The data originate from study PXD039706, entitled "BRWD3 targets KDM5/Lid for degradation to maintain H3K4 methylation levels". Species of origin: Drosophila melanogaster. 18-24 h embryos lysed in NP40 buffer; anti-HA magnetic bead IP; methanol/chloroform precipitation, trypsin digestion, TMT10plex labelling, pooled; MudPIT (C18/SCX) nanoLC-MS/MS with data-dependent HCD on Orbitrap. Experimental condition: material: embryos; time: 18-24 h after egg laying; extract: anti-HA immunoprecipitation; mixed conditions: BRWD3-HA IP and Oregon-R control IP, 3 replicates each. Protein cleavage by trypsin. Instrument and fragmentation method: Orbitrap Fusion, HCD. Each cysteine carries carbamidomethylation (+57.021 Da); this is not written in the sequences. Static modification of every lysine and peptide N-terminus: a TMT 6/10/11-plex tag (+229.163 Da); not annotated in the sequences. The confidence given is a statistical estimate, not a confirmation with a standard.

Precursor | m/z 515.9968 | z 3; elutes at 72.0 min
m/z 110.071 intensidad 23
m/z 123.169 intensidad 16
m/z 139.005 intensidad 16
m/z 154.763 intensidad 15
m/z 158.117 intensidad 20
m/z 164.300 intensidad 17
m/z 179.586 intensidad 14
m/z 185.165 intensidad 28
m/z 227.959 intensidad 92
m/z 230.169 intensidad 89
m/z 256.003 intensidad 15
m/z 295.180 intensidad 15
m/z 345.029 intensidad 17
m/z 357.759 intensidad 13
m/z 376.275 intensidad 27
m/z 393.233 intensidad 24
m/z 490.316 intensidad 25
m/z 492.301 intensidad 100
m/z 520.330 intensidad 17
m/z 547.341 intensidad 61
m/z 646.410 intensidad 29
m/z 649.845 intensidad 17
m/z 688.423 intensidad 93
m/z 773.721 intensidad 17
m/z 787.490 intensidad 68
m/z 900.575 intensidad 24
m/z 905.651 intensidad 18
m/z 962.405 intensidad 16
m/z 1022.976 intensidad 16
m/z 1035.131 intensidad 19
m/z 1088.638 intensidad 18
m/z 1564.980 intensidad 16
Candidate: YVPVVLVGNK - 0.99
Monoisotopic mass: 1544.9696 Da
Cleavages seen: 8 of 9
Protein match: GTP-binding protein Rheb homolog (Rheb, Q9VND8)
Location: 110-119
Taxon: Drosophila melanogaster
Precursor neutral mass: 1544.969 Da
Residues whose order the peaks leave open: P3-V4
Matched peaks:
230.169: tag ion
376.275: y_1
393.233: b_1
490.316: y_2
492.301: b_2
547.341: y_3
646.410: y_4
688.423: b_4
787.490: b_5
900.575: b_6